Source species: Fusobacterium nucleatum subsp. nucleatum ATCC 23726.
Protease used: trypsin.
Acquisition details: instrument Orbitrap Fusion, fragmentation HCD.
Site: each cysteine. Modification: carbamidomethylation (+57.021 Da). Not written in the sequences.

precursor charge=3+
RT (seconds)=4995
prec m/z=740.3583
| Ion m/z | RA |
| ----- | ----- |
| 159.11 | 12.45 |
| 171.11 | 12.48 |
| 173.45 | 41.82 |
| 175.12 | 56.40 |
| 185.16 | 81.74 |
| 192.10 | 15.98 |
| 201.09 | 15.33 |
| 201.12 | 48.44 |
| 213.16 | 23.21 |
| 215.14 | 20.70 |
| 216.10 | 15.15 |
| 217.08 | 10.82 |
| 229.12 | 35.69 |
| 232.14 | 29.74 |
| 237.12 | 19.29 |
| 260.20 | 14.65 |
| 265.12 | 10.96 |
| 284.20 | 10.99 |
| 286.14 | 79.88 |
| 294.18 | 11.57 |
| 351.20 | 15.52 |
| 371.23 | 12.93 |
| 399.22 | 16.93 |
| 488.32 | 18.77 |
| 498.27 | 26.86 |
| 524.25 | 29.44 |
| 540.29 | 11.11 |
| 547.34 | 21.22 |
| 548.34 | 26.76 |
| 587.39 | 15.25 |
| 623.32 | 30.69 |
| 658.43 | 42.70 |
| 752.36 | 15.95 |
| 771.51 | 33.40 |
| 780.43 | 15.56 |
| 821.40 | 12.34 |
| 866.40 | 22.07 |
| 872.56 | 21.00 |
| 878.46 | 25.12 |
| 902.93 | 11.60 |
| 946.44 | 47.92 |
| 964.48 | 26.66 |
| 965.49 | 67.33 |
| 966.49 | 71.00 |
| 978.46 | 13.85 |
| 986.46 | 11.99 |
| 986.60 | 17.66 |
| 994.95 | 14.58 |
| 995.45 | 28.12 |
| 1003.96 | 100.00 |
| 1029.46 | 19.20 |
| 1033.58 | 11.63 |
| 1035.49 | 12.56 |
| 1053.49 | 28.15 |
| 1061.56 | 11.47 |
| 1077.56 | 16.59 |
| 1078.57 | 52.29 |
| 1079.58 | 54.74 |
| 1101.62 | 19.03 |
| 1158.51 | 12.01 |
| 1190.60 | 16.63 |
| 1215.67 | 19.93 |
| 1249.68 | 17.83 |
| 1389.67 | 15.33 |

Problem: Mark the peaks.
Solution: 175.12 y1 | 232.14 y2 | 524.25 y4 | 623.32 y5 | 752.36 y6 | 866.40 y7 | 1029.46 y8 | 1158.51 y9 | 821.40 y13++ | 902.93 y14++ | 946.44 y15++ | 1003.96 y16++ | 1053.49 y17++ | 213.16 b2 | 1061.56 b9 | 1190.60 b10 | 994.95 y16-H2O++ | 995.45 y16-NH3++ | 185.16 a2

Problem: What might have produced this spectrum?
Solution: LVDSYVREVEYNEVYEGR (very strong)

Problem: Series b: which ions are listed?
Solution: b2, b9 and b10.

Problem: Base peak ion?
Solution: Peak m/z 1003.96 -> y16++: the last 16 residues (DSYVREVEYNEVYEGR), charge 2+.

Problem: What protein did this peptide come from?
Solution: Polyribonucleotide nucleotidyltransferase (pnp, D5RFI6), residues 619 to 636.

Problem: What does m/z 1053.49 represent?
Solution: The peak at m/z 1053.49 belongs to y17++, i.e. the last 17 residues (VDSYVREVEYNEVYEGR), charge 2+.